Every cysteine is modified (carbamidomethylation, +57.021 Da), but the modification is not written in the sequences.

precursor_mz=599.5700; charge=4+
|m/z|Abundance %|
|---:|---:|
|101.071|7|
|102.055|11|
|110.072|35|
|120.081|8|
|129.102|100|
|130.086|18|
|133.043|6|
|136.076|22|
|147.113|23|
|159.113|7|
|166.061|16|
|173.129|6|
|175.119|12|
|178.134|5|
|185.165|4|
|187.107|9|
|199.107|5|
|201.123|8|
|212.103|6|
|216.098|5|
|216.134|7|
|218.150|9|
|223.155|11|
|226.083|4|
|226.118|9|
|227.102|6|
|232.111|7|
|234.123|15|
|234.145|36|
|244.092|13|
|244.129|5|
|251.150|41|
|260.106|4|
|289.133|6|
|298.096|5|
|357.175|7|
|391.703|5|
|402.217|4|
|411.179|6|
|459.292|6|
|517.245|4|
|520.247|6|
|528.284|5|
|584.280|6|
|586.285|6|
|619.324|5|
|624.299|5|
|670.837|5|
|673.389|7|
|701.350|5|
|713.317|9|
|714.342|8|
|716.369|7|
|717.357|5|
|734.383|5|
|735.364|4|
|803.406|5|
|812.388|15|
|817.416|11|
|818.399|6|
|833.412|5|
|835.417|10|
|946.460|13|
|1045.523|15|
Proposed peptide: LHCKIDKVNEIVETNRPDSK (90%)
Modifications: only the fixed ones; Molecular formula: C101H171N31O34S; Mass error: +7.7 ppm; Protein's organism: Homo sapiens; Observed mass: 2394.251 Da
Peak labels: 129.102 y1-H2O+, 251.150 b2+, 234.145 y2+, 110.072 imm(H), 147.113 y1+, 130.086 y1-NH3+, 1045.523 y9+, 946.460 y8+, 817.416 y7+, 223.155 a2+, 102.055 imm(E), 357.175 internal-NEI, 716.369 y6+, 216.134 y2-H2O+, 133.043 imm(C(cam)), 411.179 b3+, 619.324 b10++, 701.350 y12++, 402.217 internal-CKI, 517.245 internal-CKID

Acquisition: Sample from Homo sapiens. Sample conditions: material: peripheral blood mononuclear cells; treatment: untreated control; extract: cytoplasmic proteins; method: LC-MS/MS, Q Exactive. Proteins were cut into peptides with trypsin. Fragmentation technique: HCD.